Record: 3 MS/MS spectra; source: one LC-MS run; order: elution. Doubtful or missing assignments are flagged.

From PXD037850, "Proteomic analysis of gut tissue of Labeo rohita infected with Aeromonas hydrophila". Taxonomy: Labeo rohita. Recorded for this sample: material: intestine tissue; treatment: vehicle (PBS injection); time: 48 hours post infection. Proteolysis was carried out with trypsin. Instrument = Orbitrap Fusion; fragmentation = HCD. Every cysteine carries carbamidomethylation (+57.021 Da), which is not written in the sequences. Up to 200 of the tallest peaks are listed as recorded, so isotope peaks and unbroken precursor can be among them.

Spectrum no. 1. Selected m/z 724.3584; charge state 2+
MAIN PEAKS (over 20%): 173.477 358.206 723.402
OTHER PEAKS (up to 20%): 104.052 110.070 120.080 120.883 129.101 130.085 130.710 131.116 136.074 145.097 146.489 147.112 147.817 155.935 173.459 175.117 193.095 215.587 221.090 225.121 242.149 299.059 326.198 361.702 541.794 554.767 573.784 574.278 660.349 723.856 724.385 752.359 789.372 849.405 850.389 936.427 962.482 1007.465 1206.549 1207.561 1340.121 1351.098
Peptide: LQDEIDQTFPNK (90%)
Error: +2.2 ppm; Backbone bonds with an ion: 5 of 11; Source protein: Cytochrome P450 3A (ROHU_014135, A0A498NVD6); Neutral mass: 1446.702 Da
Annotated peaks:
- imm F, 120.080
- y1-18, 129.101
- y1-17, 130.085
- y1, 147.112
- b2-17, 225.121
- b2, 242.149
- y3, 358.206
- y7, 849.405
- y8, 962.482
- y10, 1206.549
- y10 isotope, 1207.561

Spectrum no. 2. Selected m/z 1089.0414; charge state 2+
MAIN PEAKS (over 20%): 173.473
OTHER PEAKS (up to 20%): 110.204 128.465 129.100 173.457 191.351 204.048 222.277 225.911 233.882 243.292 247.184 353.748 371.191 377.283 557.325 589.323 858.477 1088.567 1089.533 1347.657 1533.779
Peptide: AGLEWSSVCTNNGLVAGVQSK (60%)
Neutral mass: 2176.068 Da
Annotated peaks:
- b4, 371.191
- y6, 589.323
- y13, 1347.657
- y15, 1533.779

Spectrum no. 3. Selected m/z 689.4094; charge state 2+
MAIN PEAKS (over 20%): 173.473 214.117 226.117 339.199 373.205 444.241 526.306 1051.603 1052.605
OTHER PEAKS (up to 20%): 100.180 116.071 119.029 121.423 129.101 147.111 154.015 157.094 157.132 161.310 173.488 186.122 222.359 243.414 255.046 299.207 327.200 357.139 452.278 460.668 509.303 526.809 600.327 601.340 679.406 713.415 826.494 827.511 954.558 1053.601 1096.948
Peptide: VGGIYTVIQTKAK (35%)
Neutral mass: 1376.804 Da
Annotated peaks:
- a2, 129.101
- y1, 147.111
- b2, 157.094
- a3, 186.122
- b3, 214.117
- a4, 299.207
- b4, 327.200
- y9^2+, 526.306
- y9^2+ isotope, 526.809
- y9, 1051.603
- y9 isotope, 1052.605
- y9 2nd isotope, 1053.601